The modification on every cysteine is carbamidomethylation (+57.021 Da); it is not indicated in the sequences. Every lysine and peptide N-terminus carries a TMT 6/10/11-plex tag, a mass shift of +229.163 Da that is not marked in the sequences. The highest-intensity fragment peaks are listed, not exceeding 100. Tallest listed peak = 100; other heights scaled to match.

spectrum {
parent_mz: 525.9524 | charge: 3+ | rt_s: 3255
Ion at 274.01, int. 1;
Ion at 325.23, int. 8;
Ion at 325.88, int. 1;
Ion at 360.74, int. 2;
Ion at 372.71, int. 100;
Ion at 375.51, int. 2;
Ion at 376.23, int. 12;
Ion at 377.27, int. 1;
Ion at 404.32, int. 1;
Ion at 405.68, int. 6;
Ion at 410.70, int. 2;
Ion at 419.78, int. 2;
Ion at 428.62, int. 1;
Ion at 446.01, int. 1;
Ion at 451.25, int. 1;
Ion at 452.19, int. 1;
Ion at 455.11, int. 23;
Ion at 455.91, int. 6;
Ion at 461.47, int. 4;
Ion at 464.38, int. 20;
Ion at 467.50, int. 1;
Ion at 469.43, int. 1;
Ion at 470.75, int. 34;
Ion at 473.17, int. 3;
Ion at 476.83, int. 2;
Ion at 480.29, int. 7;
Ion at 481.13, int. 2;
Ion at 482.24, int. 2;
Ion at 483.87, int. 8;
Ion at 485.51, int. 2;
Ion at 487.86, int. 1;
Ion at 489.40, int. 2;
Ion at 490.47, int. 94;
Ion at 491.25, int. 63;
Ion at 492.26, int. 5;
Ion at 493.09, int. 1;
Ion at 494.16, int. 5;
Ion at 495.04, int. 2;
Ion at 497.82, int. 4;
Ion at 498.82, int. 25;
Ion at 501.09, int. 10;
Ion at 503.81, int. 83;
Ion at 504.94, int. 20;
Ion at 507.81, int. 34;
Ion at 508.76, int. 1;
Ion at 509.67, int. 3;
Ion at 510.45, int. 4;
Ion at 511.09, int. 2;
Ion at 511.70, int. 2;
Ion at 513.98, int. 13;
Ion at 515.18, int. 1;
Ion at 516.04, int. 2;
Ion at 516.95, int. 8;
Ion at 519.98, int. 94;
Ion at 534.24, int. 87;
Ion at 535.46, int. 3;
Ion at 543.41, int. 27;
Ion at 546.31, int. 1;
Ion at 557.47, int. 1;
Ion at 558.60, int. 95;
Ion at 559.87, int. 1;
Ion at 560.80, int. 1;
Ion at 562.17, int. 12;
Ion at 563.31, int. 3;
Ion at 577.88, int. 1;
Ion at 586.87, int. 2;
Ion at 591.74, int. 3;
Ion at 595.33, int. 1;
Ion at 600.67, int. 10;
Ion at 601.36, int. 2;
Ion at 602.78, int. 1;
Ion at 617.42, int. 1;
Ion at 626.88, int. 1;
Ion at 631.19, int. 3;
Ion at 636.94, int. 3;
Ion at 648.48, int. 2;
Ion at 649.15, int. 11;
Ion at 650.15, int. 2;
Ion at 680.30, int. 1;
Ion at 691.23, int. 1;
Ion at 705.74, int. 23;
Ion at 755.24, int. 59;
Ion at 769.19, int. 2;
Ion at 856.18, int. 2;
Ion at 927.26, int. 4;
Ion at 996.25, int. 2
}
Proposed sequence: FGSFTSASADK
Confidence in the match: 99%
PTMs: only the fixed ones | Calculated mass: 1574.8346 Da | Share of listed intensity explained: 35% | Species: Mus musculus
Fragment assignments: 325.23 y4++, 360.74 y5++, 376.23 y1+, 377.27 y1+ M+1, 419.78 b6-H2O++, 455.11 y7++ or b7-H2O++, 464.38 b7++, 473.17 y2-H2O+, 498.82 b8-H2O++, 507.81 b8++, 519.98 parent-H2O+++, 534.24 b9-H2O++, 543.41 b9++, 562.17 y3+, 563.31 y3+ M+1, 600.67 b10++ or y10++, 631.19 y4-H2O+, 649.15 y4+, 650.15 y4+ M+1, 927.26 b7+

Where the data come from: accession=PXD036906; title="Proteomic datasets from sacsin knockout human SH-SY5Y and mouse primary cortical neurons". This sample is of Mus musculus origin. The proteins were cleaved with trypsin. The peptide ions were fragmented by CID. MS2 resolution: low (0.5 m/z tolerance).